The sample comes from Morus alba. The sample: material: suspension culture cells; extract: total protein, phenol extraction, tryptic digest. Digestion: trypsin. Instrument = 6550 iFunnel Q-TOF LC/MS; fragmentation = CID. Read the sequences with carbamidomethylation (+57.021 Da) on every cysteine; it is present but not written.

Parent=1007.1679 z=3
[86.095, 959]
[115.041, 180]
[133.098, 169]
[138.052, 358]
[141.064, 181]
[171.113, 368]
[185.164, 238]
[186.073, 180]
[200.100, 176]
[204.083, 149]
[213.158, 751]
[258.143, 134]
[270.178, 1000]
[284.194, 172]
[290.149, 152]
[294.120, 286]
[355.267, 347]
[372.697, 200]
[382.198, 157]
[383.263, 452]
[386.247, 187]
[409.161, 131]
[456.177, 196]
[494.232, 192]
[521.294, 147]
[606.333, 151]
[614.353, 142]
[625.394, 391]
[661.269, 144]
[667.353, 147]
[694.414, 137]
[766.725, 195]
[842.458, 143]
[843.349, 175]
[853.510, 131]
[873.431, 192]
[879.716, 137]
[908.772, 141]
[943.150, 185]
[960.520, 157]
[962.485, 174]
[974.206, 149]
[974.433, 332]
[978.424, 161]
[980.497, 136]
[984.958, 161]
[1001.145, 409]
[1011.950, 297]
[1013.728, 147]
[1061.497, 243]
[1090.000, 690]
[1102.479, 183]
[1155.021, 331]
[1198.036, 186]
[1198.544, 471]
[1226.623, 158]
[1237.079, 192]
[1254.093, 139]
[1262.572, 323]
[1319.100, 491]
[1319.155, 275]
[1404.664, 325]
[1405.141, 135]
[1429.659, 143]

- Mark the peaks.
  270.18 is b3, 86.10 is imm L/I, 213.16 is b2, 1090.00 is y19²⁺, 1319.10 is y23²⁺, 1198.54 is y10-NH3, 383.26 is b4, 1001.15 is prec-H2O³⁺, 625.39 is b6, 171.11 is int(IG), 355.27 is a4, 1404.66 is b13, 1262.57 is y22²⁺, 1011.95 is y17²⁺, 1061.50 is y18²⁺, 185.16 is a2, 494.23 is y8²⁺, 1198.04 is y21²⁺, 1102.48 is y9, 284.19 is int(IGI), 606.33 is y5, 1429.66 is y12, 694.41 is b7-H2O

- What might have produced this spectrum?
  VIGILESEGVDYESVDVLDDEHNFGLR (fairly confident)

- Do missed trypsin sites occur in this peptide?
  None.